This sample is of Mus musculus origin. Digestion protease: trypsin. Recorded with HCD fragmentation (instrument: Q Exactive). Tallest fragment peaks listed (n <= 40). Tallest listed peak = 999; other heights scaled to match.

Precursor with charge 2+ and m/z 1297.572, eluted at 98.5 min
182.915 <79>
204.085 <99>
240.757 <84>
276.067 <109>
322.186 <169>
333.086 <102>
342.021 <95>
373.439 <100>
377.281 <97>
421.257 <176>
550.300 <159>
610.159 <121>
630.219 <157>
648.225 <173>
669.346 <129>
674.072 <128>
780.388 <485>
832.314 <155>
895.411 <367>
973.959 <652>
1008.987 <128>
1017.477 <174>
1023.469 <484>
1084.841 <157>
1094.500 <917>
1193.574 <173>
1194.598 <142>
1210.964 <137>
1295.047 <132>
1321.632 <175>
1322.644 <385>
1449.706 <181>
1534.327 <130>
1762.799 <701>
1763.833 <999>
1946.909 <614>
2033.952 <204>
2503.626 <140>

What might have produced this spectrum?
VGC[+57.0215]DESPSPSEQQVAQDTEEVFR
Assignment confidence: confident
Alternative assignments: none in contention

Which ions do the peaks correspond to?
y9 = 1094.500, y15 = 1762.799, y17^2 = 973.959, y17 = 1946.909, y6 = 780.388, y8 = 1023.469, y7 = 895.411, y18 = 2033.952, y12 = 1449.706, y3 = 421.257, y11 = 1321.632, y18^2 = 1017.477, b6 = 648.225, y10 = 1193.574, y2 = 322.186, y4 = 550.300, b6-H2O = 630.219, b8 = 832.314, int. C[+57.0215]D = 276.067, int. GC[+57.0215]D = 333.086

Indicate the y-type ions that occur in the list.
y2, y3, y4, y6, y7, y8, y9, y10, y11, y12, y15, y17 and y18.

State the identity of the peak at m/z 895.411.
What appears at m/z 895.411 is y7, namely the last 7 residues (DTEEVFR), charge 1+.

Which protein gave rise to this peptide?
Bcl-2 homologous antagonist/killer (Bak1, O08734), residues 12 to 34.